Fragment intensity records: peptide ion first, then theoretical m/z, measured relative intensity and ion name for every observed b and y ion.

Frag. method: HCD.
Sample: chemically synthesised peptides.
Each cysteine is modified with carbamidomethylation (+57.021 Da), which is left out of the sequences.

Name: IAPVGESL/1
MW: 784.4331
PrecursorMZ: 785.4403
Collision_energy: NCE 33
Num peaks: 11
185.128 4 b2
219.134 17 y2
282.181 13 b3
381.250 3 b4
405.198 5 y4
438.271 2 b5
504.266 6 y5
567.314 7 b6
601.319 100 y6
654.346 4 b7
672.356 14 y7

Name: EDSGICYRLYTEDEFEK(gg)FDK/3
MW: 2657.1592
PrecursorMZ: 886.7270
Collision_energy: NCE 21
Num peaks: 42
147.113 6 y1
245.077 17 b2
262.140 7 y2
332.109 5 b3
389.130 7 b4
409.208 15 y3
464.232 5 y6++
502.214 13 b5
528.753 5 y7++
547.750 4 b9++
586.267 8 y8++
629.282 5 b10++
650.788 5 y9++
651.346 13 y4
662.245 5 b6
679.806 9 b11++
701.312 15 y10++
744.327 8 b12++
780.389 19 y5
782.844 6 y11++
801.841 9 b13++
839.386 4 y12++
866.362 12 b14++
917.436 16 y13++
927.457 28 y6
939.896 4 b15++
998.968 29 y14++
1004.417 4 b16++
1056.500 14 y7
1078.983 100 y15++
1094.494 6 b9
1125.486 6 b17++
1135.525 14 y16++
1164.036 29 y17++
1171.527 19 y8
1199.021 8 b18++
1207.552 50 y18++
1256.534 12 b19++
1257.557 13 b10
1265.066 6 y19++
1300.569 13 y9
1401.617 23 y10

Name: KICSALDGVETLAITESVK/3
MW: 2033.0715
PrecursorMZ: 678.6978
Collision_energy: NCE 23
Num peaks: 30
147.113 5 y1
333.213 7 y3
402.217 3 b3
423.213 7 b8++
430.758 3 y8++
462.256 12 y4
472.747 10 b9++
481.282 5 y9++
537.268 12 b10++
545.803 3 y10++
560.286 3 b5
563.304 27 y5
587.792 27 b11++
595.337 3 y11++
644.334 12 b12++
673.370 32 b6
676.388 59 y6
679.853 19 b13++
736.395 5 b14++
747.425 100 y7
786.919 5 b15++
788.397 7 b7
845.419 27 b8
860.509 22 y8
894.956 3 b17++
944.487 24 b9
961.556 24 y9
1073.530 12 b10
1090.599 15 y10
1174.577 10 b11

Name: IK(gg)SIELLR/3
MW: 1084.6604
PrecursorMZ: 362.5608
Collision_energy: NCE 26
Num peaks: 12
175.119 36 y1
201.147 5 y3++
288.203 54 y2
356.229 10 b2
401.287 100 y3
443.261 23 b3
486.795 3 y7++
530.330 100 y4
556.345 14 b4
643.414 8 y5
685.388 9 b5
730.446 22 y6

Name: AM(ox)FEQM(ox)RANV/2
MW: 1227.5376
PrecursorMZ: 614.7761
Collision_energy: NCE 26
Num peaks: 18
219.080 67 b2
232.129 11 y2
366.148 16 b3
459.267 12 y4
463.697 4 b7++
495.191 10 b4
499.215 6 b8++
505.740 11 y8++
556.237 31 b9++
579.258 11 y9++
606.303 22 y5
623.249 5 b5
734.361 31 y6
770.285 4 b6
863.404 29 y7
926.386 5 b7
997.423 15 b8
1010.472 100 y8

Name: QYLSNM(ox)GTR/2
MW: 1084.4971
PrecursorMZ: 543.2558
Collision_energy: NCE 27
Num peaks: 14
175.119 7 y1
276.167 4 y2
292.129 22 b2
297.637 3 y5++
333.188 20 y3
341.153 12 y6++
397.695 30 y7++
405.213 12 b3
479.227 3 y8++
480.223 17 y4
594.266 33 y5
681.298 100 y6
794.383 62 y7
957.446 7 y8

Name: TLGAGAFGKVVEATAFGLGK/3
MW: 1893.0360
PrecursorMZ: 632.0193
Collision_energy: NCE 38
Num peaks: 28
147.113 20 y1
204.134 100 y2
215.139 94 b2
272.160 61 b3
317.218 29 y3
343.198 2 b4
374.240 90 y4
471.256 2 b6
521.308 63 y5
592.345 41 y6
610.356 9 y12++
618.325 5 b7
638.867 3 y13++
693.393 37 y7
712.401 6 y14++
764.430 36 y8
776.430 7 y16++
789.420 3 b17++
803.441 3 b9
811.949 2 y17++
840.459 23 y18++
893.473 50 y9
902.509 11 b10
992.541 59 y10
1091.609 40 y11
1219.704 7 y12
1276.726 14 y13
1423.794 7 y14

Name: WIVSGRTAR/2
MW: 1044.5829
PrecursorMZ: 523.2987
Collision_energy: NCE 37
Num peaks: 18
175.119 100 y1
246.156 10 y2
280.667 8 y5++
300.171 80 b2
324.183 12 y6++
347.204 20 y3
373.717 33 y7++
399.239 10 b3
430.259 51 y8++
486.271 4 b4
503.305 2 y4
543.293 24 b5
560.326 12 y5
647.358 43 y6
699.394 10 b6
746.427 88 y7
859.511 22 y8
871.478 18 b8

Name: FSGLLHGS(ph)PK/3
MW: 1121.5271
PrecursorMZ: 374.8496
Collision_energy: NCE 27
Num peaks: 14
147.113 51 y1
235.108 18 b2
244.166 100 y2
292.129 2 b3
303.126 36 y5++
359.668 29 y6++
411.164 3 y3
416.210 10 y7++
444.721 31 y8++
468.185 20 y4
488.237 58 y9++
605.244 57 y5
718.328 27 y6
888.434 3 y8

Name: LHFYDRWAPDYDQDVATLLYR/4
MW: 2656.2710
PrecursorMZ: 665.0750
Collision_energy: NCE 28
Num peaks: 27
175.119 6 y1
251.150 25 b2
282.679 2 y4++
333.203 3 y5++
338.182 10 y2
398.219 6 b3
451.266 24 y3
545.267 14 b8++
561.282 2 b4
564.350 19 y4
651.307 19 b10++
661.330 2 y16+++
665.398 100 y5
676.309 2 b5
732.838 17 b11++
736.435 62 y6
790.352 22 b12++
835.504 7 y7
854.381 8 b13++
911.895 58 b14++
950.531 7 y8
961.429 7 b15++
996.947 5 b16++
1018.489 3 b7
1047.471 2 b17++
1089.526 15 b8
1301.606 3 b10

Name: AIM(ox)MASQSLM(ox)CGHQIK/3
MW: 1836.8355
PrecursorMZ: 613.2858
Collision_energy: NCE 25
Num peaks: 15
147.113 3 y1
185.128 17 b2
332.164 18 b3
463.204 1 b4
534.241 3 b5
545.263 3 y9++
582.336 1 y5
609.292 3 y10++
652.808 22 y11++
688.326 26 y12++
742.366 1 y6
753.847 47 y13++
827.364 100 y14++
889.402 4 y7
1089.518 1 y9

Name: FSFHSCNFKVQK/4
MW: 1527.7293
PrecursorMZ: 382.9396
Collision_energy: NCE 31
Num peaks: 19
147.113 53 y1
235.108 18 b2
251.671 2 y4++
275.171 27 y2
325.205 10 y5++
374.240 55 y3
382.227 6 y6++
383.194 100 y9+++
432.217 18 y10+++
461.228 31 y11+++
462.242 12 y7++
502.335 37 y4
505.758 45 y8++
574.287 61 y9++
649.403 14 y5
763.446 16 y6
880.341 18 b7
923.477 6 y7
1010.509 12 y8

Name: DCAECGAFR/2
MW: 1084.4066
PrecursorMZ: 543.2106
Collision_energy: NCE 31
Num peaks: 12
175.119 10 y1
276.065 37 b2
305.642 1 y5++
322.187 7 y2
347.102 11 b3
393.224 3 y3
450.246 24 y4
476.145 3 b4
485.697 3 y8++
610.277 57 y5
739.319 59 y6
810.356 100 y7